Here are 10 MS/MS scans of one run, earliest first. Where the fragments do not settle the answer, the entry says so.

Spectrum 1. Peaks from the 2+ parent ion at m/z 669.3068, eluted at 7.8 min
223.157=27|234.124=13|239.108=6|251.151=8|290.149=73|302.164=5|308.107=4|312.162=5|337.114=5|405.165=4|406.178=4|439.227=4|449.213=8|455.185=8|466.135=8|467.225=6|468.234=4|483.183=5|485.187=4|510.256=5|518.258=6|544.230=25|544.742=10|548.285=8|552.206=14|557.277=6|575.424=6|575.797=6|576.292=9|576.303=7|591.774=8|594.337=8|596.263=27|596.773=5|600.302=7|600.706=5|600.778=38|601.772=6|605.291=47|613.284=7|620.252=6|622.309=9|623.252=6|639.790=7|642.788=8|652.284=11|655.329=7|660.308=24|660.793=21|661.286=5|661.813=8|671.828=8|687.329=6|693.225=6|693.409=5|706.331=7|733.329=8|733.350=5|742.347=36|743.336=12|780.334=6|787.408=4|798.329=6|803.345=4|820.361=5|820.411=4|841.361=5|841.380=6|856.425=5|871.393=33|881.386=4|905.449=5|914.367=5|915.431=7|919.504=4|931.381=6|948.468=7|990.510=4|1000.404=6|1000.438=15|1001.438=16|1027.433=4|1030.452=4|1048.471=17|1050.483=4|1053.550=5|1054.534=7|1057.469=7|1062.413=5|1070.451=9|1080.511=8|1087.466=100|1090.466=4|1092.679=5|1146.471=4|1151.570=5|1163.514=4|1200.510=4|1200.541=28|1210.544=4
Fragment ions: none
Peptide call: no confident match

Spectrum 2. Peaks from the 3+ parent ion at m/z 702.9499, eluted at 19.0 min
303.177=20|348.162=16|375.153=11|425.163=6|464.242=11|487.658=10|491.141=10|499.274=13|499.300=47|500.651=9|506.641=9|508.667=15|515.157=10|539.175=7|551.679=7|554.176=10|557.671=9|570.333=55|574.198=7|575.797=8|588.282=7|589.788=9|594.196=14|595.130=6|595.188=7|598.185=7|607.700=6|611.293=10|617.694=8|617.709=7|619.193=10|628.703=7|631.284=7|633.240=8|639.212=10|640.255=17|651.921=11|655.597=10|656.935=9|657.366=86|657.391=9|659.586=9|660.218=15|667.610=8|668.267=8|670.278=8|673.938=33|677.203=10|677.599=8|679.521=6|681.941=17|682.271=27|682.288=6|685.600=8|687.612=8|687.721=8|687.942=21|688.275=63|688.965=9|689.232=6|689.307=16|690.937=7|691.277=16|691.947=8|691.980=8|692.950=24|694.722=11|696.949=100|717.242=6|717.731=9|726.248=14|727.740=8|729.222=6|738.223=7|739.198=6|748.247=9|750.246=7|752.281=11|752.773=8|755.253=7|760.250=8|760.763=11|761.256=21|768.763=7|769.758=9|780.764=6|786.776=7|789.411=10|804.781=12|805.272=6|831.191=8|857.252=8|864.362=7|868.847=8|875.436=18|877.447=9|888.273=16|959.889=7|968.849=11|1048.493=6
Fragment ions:
- 303.177: y2
- 375.153: b4
- 499.300: y4
- 570.333: y5
- 657.366: y6
- 696.949: precursor-H2O(3+)
- 717.242: b13-NH3(2+)
- 752.281: y13(2+)
- 760.250: b14-H2O(2+)
- 760.763: b14-NH3(2+)
- 804.781: b15(2+)
- 959.889: y17(2+)
Peptide call: STGETKDDQDTSM(ox)SAPVQR, carrying a calcium ion in place of two protons (+37.947 Da) at an undetermined site (prob. 0.40); or anything else (prob. 0.60)

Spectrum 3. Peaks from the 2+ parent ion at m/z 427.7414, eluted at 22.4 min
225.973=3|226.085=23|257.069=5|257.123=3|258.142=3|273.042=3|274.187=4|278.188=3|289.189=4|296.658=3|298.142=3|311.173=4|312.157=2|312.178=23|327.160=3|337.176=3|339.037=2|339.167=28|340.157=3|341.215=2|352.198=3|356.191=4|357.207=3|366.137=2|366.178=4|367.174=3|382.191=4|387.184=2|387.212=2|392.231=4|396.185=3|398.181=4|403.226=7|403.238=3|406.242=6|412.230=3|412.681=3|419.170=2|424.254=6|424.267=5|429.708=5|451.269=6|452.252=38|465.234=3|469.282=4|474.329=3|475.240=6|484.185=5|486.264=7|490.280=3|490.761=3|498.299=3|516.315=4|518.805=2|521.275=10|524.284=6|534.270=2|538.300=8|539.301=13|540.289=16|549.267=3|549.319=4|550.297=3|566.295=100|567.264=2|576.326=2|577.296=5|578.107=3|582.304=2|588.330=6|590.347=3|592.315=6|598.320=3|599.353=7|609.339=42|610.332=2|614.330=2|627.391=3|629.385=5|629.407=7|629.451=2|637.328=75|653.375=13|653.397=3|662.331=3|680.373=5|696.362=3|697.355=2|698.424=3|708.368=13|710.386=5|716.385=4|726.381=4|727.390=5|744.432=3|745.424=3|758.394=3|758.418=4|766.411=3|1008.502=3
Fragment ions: none
Peptide call: not identified

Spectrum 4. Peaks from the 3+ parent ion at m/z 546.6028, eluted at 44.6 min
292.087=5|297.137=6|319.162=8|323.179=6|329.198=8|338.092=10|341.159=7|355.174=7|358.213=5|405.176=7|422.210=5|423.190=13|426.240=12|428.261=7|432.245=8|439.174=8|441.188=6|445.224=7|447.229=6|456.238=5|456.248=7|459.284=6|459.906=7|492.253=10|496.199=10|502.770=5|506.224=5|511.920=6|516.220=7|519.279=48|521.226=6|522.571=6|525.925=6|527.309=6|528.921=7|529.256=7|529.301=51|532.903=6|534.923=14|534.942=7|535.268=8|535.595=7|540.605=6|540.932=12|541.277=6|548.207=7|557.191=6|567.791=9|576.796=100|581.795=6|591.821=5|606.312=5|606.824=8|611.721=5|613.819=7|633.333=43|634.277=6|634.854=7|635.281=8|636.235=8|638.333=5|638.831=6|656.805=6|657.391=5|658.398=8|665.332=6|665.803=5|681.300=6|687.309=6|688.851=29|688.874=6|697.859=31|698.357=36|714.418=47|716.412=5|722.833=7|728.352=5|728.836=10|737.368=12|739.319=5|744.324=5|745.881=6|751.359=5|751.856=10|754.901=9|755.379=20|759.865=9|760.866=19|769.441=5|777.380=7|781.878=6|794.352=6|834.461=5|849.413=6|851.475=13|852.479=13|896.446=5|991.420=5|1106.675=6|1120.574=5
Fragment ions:
- 319.162: y3
- 329.198: y6(2+)
- 426.240: y8(2+)
- 432.245: y4
- 439.174: internal DWH
- 519.279: y9(2+)
- 529.301: y5
- 540.605: precursor-H2O(3+)
- 540.932: precursor-NH3(3+)
- 567.791: y10-H2O(2+)
- 576.796: y10(2+)
- 633.333: y11(2+)
- 657.391: y6
- 688.851: y12-H2O(2+)
- 697.859: y12(2+)
- 698.357: y12(2+) iso1
- 714.418: y7
- 745.881: y13-H2O(2+)
- 834.461: y8-NH3
- 851.475: y8
- 852.479: y8 iso1
Peptide call: ENELDWHGKPLGDK (prob. 0.99)
Calculated monoisotopic mass: 1636.7845 Da | Intensity explained: 47% | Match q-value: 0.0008

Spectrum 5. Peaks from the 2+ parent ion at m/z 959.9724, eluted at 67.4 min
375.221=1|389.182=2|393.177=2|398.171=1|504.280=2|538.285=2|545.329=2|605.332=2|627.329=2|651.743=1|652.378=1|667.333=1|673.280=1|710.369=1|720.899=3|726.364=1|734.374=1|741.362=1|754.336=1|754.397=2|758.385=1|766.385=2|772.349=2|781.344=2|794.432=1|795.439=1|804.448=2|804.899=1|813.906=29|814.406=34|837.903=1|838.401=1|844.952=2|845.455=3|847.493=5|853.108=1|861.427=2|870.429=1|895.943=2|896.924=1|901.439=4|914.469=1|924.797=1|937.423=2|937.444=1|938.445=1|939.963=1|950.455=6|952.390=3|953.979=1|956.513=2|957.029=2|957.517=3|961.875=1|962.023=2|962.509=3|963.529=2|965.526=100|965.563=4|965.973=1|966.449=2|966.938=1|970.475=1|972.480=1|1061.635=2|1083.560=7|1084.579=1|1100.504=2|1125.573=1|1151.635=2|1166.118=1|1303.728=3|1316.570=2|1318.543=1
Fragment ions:
- 389.182: b3
- 504.280: y4
- 667.333: y5
- 804.899: y14-H2O(2+)
- 813.906: y14(2+)
- 814.406: y14(2+) iso1
- 901.439: y7
- 950.455: precursor-H2O(2+)
- 1083.560: y9-H2O
Peptide call: QYPPETTTVYAYLESR picked at isotope +1 (prob. 0.45); or anything else (prob. 0.55)

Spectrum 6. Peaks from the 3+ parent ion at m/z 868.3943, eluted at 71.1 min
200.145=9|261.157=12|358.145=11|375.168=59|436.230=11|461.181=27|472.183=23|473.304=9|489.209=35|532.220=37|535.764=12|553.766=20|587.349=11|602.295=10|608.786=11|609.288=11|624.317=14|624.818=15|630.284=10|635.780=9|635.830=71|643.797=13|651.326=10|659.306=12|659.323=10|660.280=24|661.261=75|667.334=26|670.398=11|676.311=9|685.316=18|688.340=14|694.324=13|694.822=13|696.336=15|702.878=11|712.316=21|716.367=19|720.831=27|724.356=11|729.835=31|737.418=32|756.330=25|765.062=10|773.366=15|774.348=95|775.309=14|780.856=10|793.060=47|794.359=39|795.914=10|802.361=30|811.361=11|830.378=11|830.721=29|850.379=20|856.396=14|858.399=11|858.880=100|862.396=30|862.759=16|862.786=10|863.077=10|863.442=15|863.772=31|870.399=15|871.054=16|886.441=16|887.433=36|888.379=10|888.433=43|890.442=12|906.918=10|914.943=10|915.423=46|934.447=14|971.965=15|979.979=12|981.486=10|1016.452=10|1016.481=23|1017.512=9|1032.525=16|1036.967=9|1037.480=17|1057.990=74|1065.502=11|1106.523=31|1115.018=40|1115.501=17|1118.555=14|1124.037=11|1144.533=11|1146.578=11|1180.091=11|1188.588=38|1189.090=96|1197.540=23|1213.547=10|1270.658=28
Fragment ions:
- 358.145: b3-NH3
- 375.168: b3
- 461.181: y4
- 472.183: b4-NH3
- 489.209: b4
- 532.220: y5
- 535.764: b9(2+)
- 608.786: y11(2+)
- 609.288: y11(2+) iso1
- 643.797: b11(2+)
- 659.306: y12(2+)
- 661.261: y6
- 685.316: b12-H2O(2+)
- 694.324: b12(2+)
- 694.822: b12(2+) iso1
- 720.831: b13-H2O(2+)
- 729.835: b13(2+)
- 756.330: y7-H2O
- 774.348: y7
- 794.359: b14(2+)
- 858.880: b15(2+)
- 862.396: precursor-H2O(3+)
- 870.399: y8-NH3
- 887.433: y8
- 906.918: b16-NH3(2+)
- 915.423: b16(2+)
- 971.965: b17(2+)
- 1016.481: y9
- 1057.990: y19(2+)
- 1115.018: y20(2+)
Peptide call: NPYNPIAHYDTTAEEILEAC(cam)N(-nh3)GK (prob. 0.50); or NPYNPIAHYDTTAEEIIEAC(cam)N(-nh3)GK (prob. 0.20); or anything else (prob. 0.30)
I/L variants: identical fragment masses.

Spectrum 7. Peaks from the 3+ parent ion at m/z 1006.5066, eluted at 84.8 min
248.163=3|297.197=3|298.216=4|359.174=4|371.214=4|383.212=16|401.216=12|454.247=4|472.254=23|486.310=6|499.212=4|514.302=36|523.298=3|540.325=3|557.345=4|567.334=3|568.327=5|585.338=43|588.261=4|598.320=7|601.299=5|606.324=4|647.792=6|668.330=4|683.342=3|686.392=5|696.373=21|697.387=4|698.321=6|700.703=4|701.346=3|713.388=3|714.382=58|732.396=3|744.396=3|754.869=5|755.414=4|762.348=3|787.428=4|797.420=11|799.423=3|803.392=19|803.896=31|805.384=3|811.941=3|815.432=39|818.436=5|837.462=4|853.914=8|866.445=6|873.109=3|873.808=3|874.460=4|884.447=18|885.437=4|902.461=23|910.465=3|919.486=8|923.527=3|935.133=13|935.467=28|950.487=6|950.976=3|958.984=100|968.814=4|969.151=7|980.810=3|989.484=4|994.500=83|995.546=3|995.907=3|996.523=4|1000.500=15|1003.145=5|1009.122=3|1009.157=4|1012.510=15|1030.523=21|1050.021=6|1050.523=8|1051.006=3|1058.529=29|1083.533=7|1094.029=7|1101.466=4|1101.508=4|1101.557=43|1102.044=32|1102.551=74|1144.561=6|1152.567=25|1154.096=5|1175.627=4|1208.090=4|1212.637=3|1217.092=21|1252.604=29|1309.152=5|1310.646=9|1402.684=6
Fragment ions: none
Peptide call: not identified

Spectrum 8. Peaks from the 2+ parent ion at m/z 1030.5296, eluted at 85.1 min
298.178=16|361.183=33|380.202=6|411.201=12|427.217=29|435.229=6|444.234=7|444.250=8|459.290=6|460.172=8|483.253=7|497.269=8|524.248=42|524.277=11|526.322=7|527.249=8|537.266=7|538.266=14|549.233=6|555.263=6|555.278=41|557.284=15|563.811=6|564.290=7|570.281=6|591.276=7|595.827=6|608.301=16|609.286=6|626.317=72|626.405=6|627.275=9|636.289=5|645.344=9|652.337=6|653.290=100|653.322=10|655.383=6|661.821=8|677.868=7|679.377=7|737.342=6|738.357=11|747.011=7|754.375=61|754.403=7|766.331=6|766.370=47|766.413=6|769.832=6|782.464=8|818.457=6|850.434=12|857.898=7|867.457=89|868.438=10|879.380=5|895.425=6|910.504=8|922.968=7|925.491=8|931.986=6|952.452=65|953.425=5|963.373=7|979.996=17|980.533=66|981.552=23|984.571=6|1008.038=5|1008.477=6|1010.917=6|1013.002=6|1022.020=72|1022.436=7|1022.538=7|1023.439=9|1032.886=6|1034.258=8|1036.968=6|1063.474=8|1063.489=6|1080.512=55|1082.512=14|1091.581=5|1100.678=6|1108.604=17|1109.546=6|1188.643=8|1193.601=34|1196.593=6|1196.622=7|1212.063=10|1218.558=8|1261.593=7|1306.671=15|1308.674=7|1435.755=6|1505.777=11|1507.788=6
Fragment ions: none
Peptide call: unidentified

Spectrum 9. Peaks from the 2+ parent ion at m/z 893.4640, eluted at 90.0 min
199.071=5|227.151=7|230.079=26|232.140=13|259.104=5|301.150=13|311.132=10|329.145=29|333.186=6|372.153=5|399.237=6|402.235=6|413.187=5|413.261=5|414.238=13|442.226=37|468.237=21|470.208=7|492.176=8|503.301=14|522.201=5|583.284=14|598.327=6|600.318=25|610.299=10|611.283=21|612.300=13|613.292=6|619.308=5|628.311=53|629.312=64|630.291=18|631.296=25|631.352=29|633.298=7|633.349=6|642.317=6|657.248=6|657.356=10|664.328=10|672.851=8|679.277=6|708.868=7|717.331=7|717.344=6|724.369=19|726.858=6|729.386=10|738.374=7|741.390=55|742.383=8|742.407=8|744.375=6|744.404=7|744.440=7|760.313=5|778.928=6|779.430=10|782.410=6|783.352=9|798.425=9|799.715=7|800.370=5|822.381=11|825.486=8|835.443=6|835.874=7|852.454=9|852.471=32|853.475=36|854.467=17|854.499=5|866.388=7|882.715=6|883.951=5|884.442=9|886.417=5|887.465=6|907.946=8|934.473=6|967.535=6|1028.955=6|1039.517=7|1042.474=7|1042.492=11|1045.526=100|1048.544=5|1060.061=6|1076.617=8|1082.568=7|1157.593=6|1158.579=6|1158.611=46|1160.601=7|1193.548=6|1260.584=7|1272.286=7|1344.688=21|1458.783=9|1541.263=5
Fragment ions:
- 230.079: b2
- 232.140: y2
- 301.150: a3
- 311.132: b3-H2O
- 329.145: b3
- 399.237: internal VLW
- 414.238: a4
- 442.226: b4
- 503.301: y5
- 600.318: a5
- 610.299: b5-H2O
- 611.283: b5-NH3
- 628.311: b5
- 631.352: y6
- 664.328: y12-NH3(2+)
- 672.851: y12(2+)
- 724.369: b6-NH3
- 729.386: y13(2+)
- 741.390: b6
- 744.440: y7
- 778.928: y14(2+)
- 779.430: y14(2+) iso1
- 798.425: b7
- 884.442: precursor-H2O(2+)
- 1042.492: b9
- 1045.526: y10
- 1158.611: y11
- 1344.688: y12
Peptide call: NN(deam)VLWIGDEIQTGLGR (prob. 0.75); or N(deam)NVLWIGDEIQTGLGR (prob. 0.25)
Localization is not certain.

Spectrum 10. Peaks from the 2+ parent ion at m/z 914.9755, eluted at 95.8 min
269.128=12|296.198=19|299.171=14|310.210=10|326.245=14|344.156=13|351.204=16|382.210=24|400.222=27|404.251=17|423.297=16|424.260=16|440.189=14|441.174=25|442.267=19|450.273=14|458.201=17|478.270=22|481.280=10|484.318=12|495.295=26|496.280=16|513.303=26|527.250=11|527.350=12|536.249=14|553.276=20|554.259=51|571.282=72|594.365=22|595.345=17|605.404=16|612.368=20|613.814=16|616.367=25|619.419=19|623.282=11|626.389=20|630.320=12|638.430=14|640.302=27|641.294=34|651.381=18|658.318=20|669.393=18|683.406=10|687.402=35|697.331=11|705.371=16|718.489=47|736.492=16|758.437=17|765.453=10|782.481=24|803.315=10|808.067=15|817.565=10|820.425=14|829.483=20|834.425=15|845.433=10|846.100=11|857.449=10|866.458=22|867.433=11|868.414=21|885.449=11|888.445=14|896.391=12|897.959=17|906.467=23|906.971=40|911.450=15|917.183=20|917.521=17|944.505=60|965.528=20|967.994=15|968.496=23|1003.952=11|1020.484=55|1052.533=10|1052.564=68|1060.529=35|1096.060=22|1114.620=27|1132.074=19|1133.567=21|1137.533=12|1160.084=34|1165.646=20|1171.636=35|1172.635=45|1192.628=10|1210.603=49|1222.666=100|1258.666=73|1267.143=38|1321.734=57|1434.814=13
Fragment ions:
- 299.171: internal ANL
- 344.156: b4
- 440.189: b5-H2O
- 441.174: b5-NH3
- 458.201: b5
- 484.318: y4-H2O
- 553.276: b6-H2O
- 554.259: b6-NH3
- 571.282: b6
- 616.367: y5
- 630.320: a7
- 640.302: b7-H2O
- 641.294: b7-NH3
- 658.318: b7
- 669.393: y6-H2O
- 687.402: y6
- 697.331: b8-H2O
- 857.449: a10
- 867.433: b10-H2O
- 868.414: b10-NH3
- 885.449: b10
- 906.467: precursor-NH3(2+)
- 906.971: precursor-NH3(2+) iso1
- 944.505: y9
- 1114.620: y11
- 1171.636: y12
- 1172.635: y12 iso1
- 1258.666: y13
Peptide call: GGQTNLSGGIEAGANLLEK (prob. 0.90)
Calculated monoisotopic mass: 1827.9327 Da | Intensity explained: 34% | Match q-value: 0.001

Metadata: The sample derives from Adineta vaga. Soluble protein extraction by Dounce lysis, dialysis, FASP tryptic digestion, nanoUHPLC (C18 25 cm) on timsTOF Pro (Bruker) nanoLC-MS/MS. Sample conditions: material: whole animal soluble protein extract. The peptides result from digestion with trypsin. The peptides were measured on timsTOF Pro.